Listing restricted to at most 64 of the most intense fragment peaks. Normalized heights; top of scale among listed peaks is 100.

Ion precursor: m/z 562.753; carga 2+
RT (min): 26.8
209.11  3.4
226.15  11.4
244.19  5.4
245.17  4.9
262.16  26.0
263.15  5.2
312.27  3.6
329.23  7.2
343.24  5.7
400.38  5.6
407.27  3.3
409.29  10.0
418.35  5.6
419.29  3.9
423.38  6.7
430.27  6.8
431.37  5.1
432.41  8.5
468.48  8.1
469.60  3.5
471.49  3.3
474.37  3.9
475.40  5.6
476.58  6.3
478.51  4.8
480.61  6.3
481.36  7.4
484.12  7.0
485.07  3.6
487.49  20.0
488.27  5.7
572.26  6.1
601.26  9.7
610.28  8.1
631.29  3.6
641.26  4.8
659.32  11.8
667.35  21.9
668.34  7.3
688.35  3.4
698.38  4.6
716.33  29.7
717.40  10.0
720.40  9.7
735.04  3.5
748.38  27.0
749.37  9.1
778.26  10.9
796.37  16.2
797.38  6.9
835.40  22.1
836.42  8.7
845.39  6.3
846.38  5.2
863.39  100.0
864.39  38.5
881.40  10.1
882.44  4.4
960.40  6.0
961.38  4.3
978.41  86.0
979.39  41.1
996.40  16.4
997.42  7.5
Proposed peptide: DGREGGSGFDK 0.99
Source protein: Type II secretion system core protein G (B9G79_10910, A0A1Z3N999)
Location: 118-128
Observed mass: 1123.491 Da
Order not fixed by the main ion series: D1-R3
Peak annotations:
mz,ion
244.19,y(2)-H2O
262.16,y(2)
312.27,b(3)-NH3
329.23,b(3)
409.29,y(3)
430.27,a(4)
432.41,b(9)++
572.26,b(6)
610.28,y(6)
631.29,a(7)
641.26,b(7)-H2O
659.32,b(7)
667.35,y(7)
668.34,y(7) M+1
688.35,a(8)
698.38,b(8)-H2O
716.33,b(8)
717.40,b(8) M+1
796.37,y(8)
797.38,y(8) M+1
835.40,a(9)
845.39,b(9)-H2O
863.39,b(9)
864.39,b(9) M+1
960.40,b(10)-H2O
978.41,b(10)
979.39,b(10) M+1

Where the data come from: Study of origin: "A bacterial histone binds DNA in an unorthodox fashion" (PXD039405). Conditions of this sample: organism: Bdellovibrio bacteriovorus; material: cells; extract: sucrose gradient top fraction (soluble cytosolic proteins); method: LTQ Orbitrap Velos, CID, 120 min stepped gradient. Enzymatic digestion was performed using trypsin. The spectra were recorded with CID fragmentation. The fragment scans are low resolution (about ±0.5 m/z).